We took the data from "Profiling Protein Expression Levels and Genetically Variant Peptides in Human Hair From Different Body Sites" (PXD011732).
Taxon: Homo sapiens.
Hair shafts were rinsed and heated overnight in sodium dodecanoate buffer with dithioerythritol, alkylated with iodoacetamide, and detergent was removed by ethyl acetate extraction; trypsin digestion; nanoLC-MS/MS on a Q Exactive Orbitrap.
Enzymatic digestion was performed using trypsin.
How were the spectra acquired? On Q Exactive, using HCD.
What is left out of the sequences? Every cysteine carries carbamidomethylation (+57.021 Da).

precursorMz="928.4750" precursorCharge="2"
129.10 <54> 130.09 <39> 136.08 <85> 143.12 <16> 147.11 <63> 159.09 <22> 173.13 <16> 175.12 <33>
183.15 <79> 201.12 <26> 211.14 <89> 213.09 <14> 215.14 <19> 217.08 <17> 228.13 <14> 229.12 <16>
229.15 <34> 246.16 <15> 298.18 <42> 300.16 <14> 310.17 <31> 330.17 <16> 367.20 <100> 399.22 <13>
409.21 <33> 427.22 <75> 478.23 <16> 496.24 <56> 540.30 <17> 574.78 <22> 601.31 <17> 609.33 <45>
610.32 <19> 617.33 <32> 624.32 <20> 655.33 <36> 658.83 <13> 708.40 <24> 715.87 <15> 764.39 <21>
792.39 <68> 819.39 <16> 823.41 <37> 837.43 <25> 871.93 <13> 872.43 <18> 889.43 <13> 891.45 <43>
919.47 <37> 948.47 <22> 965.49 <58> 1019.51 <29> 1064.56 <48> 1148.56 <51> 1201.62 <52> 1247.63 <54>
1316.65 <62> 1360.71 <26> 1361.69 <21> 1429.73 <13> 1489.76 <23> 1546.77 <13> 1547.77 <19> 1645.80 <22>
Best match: [+26.0157]-LASELDHVQEVLEGYK 55%
Observed mass: 1854.935 Da
Peak labels: y3 367.20, b2 211.14, imm(Y) 136.08, a2 183.15, b4 427.22, b7 792.39, y1 147.11, y11 1316.65, y8 965.49, y4 496.24, y1-H2O 129.10, b11 1247.63, y10 1201.62, b10 1148.56, y9 1064.56, y5 609.33, b8 891.45, b3 298.18, y1-NH3 130.09, y14^2 823.41, parent-H2O^2 919.47, b6 655.33, b4-H2O 409.21, y2 310.17, b9 1019.51, int(LD-CO) 201.12, b12 1360.71, y7 837.43, y6 708.40, b13 1489.76, y8-NH3 948.47, b10^2 574.78, y14 1645.80, a7 764.39, b11^2 624.32, b14 13C 1547.77, int(SE) 217.08, y10^2 601.31, b5 540.30, int(SEL) 330.17, int(LD) 229.12, y4-H2O 478.23, int(LEG) 300.16, int(VQ) 228.13, b14 1546.77, y11^2 658.83, y12 1429.73, a4 399.22